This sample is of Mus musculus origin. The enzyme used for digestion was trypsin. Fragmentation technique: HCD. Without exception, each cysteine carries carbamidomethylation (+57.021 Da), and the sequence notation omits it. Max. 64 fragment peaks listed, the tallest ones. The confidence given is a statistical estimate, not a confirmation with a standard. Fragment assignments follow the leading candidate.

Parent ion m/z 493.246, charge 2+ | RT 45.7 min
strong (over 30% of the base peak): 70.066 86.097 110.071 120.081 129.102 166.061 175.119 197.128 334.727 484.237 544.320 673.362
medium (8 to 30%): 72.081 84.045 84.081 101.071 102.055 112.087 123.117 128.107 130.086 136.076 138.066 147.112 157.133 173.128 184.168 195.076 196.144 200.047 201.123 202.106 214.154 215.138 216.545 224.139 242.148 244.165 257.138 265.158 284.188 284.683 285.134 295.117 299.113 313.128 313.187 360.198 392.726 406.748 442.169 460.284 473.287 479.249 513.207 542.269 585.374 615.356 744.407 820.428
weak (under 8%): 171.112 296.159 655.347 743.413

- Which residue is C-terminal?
  Arginine (R).

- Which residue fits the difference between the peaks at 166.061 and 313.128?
  It works out to 147.067, which fits phenylalanine (F) (residue mass 147.068).

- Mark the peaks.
  84.045	immonium E-18
86.097	immonium L/I
102.055	immonium E
110.071	immonium H
112.087	immonium R-17
120.081	immonium F
138.066	a1
166.061	b1
175.119	y1
285.134	a2
295.117	b2-18
313.128	b2
360.198	y3
442.169	b3
473.287	y4
484.237	parent-18^2
513.207	b4
544.320	y5
655.347	y6-18
673.362	y6
820.428	y7

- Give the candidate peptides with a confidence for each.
  [+27.9949]-HFEALANR
Match probability: 90%
Lower-ranked matches: none found

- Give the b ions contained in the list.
  b1, b2, b3 and b4.

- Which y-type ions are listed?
  y1, y3, y4, y5, y6 and y7.